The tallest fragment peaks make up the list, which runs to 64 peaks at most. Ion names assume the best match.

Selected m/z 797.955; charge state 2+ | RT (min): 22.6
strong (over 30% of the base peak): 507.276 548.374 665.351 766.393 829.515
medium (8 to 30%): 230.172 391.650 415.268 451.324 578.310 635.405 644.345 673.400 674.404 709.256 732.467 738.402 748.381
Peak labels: 451.32: y1, 507.28: b2, 548.37: y2, 578.31: b3, 635.41: y3, 665.35: b4, 732.47: y4, 738.40: a5, 748.38: b5-H2O, 766.39: b5, 829.52: y5
Sequence: (tmtpro)-SDASTPPSPK(tmtpro)
Certainty: very high, 99%
Calculated mass: 1593.8859 Da; Intensity explained: 81%; Cleavages seen: 8 of 9; Source protein: Calnexin (Canx, P35564); Location: 49-58; Measured neutral mass: 1593.895 Da; Residues whose order the peaks leave open: S1-D2

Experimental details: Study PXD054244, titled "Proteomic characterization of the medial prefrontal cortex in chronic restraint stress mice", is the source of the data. The analysed material came from Mus musculus. Experimental condition: material: medial prefrontal cortex. Digestion enzyme: trypsin. Run on Orbitrap Fusion Lumos.